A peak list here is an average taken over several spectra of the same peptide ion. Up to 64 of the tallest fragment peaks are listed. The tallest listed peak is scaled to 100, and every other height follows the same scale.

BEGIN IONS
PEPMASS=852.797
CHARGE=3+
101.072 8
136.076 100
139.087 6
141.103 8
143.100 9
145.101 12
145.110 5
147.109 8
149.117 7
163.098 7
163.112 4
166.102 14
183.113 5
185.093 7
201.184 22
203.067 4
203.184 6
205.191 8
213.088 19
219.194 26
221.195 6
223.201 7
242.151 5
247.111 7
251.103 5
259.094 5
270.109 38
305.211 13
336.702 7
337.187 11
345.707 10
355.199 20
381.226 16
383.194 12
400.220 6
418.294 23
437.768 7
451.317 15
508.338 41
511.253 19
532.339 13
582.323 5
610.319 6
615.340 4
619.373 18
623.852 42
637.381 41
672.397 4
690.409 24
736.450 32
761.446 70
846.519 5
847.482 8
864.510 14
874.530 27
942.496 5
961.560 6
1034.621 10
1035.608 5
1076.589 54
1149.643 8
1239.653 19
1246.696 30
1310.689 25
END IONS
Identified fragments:
imm(Q)	101.072
imm(Y)	136.076
int PN[Deamidated]-CO	185.093
int SD	203.067
int PN[Deamidated]	213.088
int LQ	242.151
int PN[Deamidated]G	270.109
cleaved tag	305.211
int PN[Deamidated]GL	383.194
b1+	418.294
y1+	451.317
y2+	508.338
int PN[Deamidated]GLQ	511.253
b2+	532.339
int PN[Deamidated]GLQV	610.319
y9-NH3++	615.340
b3+	619.373
y9++	623.852
y3+	637.381
b4-H2O+	672.397
b4+	690.409
y4+	736.450
b5+	761.446
y5-NH3+	847.482
y5+	864.510
b6+	874.530
b7+	961.560
y7+	1034.621
y7+ M+1	1035.608
b8+	1076.589
y8+	1149.643
b9+	1239.653
y9+	1246.696
b10+	1310.689
Best candidate: [iTRAQ8plex]-LNSAAISDYAPN[Deamidated]GLQVEGK[iTRAQ8plex]
Est. probability: 99%
Monoisotopic mass: 2555.3693 Da
Matched intensity: 74%
Bonds covered: 17 of 18
Source protein: GTP cyclohydrolase 1 type 2 homolog (ybgI, P0AFP6)
Species: Escherichia coli
Residues whose order the peaks leave open: G13-L14

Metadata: Sampled organism(s): Escherichia coli. Fragmentation: HCD.